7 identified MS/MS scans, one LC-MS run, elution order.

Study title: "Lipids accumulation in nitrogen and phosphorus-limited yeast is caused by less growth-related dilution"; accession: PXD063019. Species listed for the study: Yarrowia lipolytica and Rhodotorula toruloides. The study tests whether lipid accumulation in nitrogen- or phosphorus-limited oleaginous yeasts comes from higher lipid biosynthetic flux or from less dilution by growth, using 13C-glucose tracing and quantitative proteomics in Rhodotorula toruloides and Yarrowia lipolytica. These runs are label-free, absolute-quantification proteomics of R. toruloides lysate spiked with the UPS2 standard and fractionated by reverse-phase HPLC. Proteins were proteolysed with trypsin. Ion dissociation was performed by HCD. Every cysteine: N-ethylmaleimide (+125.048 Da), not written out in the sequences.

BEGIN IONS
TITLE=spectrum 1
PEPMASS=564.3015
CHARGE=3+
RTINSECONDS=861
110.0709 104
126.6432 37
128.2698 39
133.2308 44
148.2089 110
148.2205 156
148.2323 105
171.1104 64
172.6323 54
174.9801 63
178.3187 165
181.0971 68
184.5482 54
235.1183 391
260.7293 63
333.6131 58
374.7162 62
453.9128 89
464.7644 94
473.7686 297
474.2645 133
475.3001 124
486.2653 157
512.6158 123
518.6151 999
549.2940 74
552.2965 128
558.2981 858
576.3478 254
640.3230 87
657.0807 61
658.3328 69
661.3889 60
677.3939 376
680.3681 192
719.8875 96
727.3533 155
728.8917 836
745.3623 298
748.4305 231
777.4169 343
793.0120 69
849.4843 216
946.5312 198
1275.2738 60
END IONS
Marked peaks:
475.3001 → y4
576.3478 → y5
677.3939 → y6
748.4305 → y7
374.7162 → y7++
849.4843 → y8
946.5312 → y9
473.7686 → y9++
680.3681 → y14++
453.9128 → y14+++
728.8917 → y15++
486.2653 → y15+++
777.4169 → y16++
518.6151 → y16+++
235.1183 → b2
658.3328 → b7
745.3623 → b8
464.7644 → y9-H2O++
719.8875 → y15-H2O++
640.3230 → b7-H2O
727.3533 → b8-H2O
558.2981 → parent-H2O+++
110.0709 → immonium H
Potential peptides:
* HPPPAASSPTATTATRK | 0.99
Theoretical neutral mass: 1689.8798 Da
Cleavages seen: 10 of 16
Protein match: Alpha/Beta hydrolase fold (FGENESH: predicted gene_1.489, A0A0K3C726)
Residues: 669-685
Taxon: Rhodotorula toruloides

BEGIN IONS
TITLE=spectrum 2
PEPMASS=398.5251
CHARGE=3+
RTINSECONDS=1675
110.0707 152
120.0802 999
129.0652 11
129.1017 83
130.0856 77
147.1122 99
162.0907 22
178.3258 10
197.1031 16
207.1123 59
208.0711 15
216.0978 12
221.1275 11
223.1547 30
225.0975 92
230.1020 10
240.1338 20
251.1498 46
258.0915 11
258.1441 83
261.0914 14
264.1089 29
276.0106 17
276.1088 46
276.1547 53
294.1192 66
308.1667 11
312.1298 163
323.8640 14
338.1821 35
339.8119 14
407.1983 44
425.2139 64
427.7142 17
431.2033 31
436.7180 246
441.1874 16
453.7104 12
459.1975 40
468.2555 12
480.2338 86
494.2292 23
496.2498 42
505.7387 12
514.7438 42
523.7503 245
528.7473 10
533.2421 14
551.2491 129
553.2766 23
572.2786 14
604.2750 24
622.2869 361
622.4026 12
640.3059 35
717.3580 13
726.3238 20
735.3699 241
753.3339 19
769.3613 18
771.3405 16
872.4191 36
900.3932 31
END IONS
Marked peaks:
147.1122 → y1
276.1547 → y2
407.1983 → y3
494.2292 → y4
551.2491 → y5
622.2869 → y6
735.3699 → y7
872.4191 → y8
436.7180 → y8++
480.2338 → y9++
523.7503 → y10++
459.1975 → b4
230.1020 → b4++
572.2786 → b5
129.1017 → y1-H2O
130.0856 → y1-NH3
258.1441 → y2-H2O
533.2421 → y5-H2O
604.2750 → y6-H2O
717.3580 → y7-H2O
427.7142 → y8-H2O++
514.7438 → y10-H2O++
441.1874 → b4-H2O
769.3613 → b8-H2O
900.3932 → b9-H2O
207.1123 → a2
431.2033 → a4
129.0652 → internal AG
197.1031 → internal SH-CO
216.0978 → internal AGS
223.1547 → internal HL-CO
225.0975 → internal SH
251.1498 → internal HL
261.0914 → internal ME
294.1192 → internal SSH-H2O
312.1298 → internal SSH
338.1821 → internal SHL
425.2139 → internal SSHL
110.0707 → immonium H
120.0802 → immonium F
Potential peptides:
* FSSHLAGSMEK | 0.99
Theoretical neutral mass: 1192.5547 Da
Cleavages seen: 10 of 10

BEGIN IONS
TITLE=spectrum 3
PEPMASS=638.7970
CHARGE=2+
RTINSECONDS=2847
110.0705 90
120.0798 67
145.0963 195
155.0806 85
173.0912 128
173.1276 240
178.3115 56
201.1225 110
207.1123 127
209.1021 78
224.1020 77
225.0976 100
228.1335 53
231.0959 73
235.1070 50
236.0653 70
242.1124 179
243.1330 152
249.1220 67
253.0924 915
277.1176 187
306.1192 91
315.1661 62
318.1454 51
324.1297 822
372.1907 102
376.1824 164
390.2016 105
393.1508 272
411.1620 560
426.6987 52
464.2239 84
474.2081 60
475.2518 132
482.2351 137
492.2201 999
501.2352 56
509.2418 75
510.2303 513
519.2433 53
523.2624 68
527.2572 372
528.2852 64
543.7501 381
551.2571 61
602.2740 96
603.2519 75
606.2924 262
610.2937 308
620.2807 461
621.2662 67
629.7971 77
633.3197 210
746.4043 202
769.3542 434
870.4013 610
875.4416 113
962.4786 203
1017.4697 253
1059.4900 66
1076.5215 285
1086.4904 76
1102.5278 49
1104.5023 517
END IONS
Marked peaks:
376.1824 → y3
475.2518 → y4
606.2924 → y5
769.3542 → y6
870.4013 → y7
1017.4697 → y8
509.2418 → y8++
1104.5023 → y9
173.0912 → b2
426.6987 → y7-H2O++
1086.4904 → y9-H2O
543.7501 → y9-H2O++
155.0806 → b2-H2O
242.1124 → b3-H2O
145.0963 → a2
629.7971 → parent-H2O++
120.0798 → immonium F
Potential peptides:
* ATSFTYMVNDK | 0.99
Theoretical neutral mass: 1275.5805 Da
Cleavages seen: 7 of 10

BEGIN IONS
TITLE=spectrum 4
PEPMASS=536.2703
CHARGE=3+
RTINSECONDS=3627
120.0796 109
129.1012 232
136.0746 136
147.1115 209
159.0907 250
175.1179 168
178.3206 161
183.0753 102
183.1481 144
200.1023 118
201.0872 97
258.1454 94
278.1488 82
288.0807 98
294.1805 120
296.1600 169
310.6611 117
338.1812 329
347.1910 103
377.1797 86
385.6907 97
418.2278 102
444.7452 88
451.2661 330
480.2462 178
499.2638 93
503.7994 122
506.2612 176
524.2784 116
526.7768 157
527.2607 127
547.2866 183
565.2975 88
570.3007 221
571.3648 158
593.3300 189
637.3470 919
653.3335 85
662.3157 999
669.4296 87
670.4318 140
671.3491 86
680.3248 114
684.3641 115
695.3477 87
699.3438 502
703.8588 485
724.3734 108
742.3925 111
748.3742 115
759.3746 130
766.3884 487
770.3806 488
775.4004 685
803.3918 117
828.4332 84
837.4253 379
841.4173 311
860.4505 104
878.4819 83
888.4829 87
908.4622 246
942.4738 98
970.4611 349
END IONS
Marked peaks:
175.1179 → y1
338.1812 → y2
451.2661 → y3
637.3470 → y4
766.3884 → y5
837.4253 → y6
908.4622 → y7
499.2638 → b4
570.3007 → b5
699.3438 → b6
770.3806 → b7
385.6907 → b7++
841.4173 → b8
970.4611 → b9
310.6611 → y4-NH3++
748.3742 → y5-H2O
377.1797 → b7-NH3++
671.3491 → a6
183.0753 → internal AE-H2O
201.0872 → internal AE
136.0746 → immonium Y
159.0907 → immonium W
Potential peptides:
* DRLNAEAAEWIYR | 0.99
Theoretical neutral mass: 1605.7900 Da
Cleavages seen: 9 of 12

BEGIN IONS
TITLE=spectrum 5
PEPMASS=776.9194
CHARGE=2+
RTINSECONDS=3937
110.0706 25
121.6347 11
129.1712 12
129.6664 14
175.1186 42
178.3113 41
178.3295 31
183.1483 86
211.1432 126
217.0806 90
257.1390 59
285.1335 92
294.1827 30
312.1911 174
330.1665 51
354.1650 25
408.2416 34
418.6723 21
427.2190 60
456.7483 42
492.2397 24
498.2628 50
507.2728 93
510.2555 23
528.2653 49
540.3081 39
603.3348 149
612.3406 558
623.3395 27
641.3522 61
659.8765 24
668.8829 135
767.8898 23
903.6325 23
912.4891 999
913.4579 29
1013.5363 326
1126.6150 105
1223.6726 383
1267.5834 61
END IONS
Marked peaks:
175.1186 → y1
912.4891 → y8
456.7483 → y8++
1013.5363 → y9
507.2728 → y9++
1126.6150 → y10
1223.6726 → y11
612.3406 → y11++
668.8829 → y12++
217.0806 → b2
330.1665 → b3
427.2190 → b4
540.3081 → b5
641.3522 → b6
498.2628 → y9-H2O++
603.3348 → y11-H2O++
659.8765 → y12-H2O++
623.3395 → b6-H2O
183.1483 → internal LP-CO
211.1432 → internal LP
294.1827 → internal PLT-H2O
312.1911 → internal PLT
Potential peptides:
* TDLPLTPNGENIIR | 0.90
Theoretical neutral mass: 1551.8257 Da
Cleavages seen: 6 of 13

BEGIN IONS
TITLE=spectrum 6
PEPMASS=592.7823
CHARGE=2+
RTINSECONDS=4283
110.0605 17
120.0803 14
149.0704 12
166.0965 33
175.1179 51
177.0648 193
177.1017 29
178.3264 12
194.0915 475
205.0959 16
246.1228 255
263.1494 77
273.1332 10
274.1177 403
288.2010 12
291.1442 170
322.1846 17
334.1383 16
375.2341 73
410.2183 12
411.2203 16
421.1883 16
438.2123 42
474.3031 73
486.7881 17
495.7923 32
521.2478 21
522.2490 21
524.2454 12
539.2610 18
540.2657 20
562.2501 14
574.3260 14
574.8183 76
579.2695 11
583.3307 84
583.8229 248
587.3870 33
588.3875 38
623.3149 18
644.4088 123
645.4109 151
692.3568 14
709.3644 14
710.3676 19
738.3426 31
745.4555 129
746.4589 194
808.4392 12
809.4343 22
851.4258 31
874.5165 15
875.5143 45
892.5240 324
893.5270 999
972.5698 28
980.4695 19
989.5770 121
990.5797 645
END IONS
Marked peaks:
175.1179 → y1
322.1846 → y2
524.2454 → y4
623.3149 → y5
738.3426 → y6
851.4258 → y7
980.4695 → y8
205.0959 → b2
334.1383 → b3
562.2501 → b5
177.1017 → a2
120.0803 → immonium F
Potential peptides:
* GFEIDVSDFR | 0.90
Theoretical neutral mass: 1183.5510 Da
Cleavages seen: 7 of 9

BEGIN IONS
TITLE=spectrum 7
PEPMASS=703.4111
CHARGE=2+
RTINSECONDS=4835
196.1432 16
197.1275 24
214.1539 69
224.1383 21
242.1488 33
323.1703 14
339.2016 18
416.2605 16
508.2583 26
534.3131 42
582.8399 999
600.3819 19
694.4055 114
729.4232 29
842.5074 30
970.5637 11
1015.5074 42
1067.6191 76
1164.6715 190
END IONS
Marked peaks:
416.2605 → y3
600.3819 → y5
729.4232 → y6
842.5074 → y7
970.5637 → y8
1067.6191 → y9
534.3131 → y9++
1164.6715 → y10
582.8399 → y10++
242.1488 → b2
339.2016 → b3
224.1383 → b2-H2O
214.1539 → a2
694.4055 → parent-H2O++
323.1703 → internal PPQ
Potential peptides:
* QLPPQLEAILQR | 0.99
Theoretical neutral mass: 1404.8089 Da
Cleavages seen: 7 of 11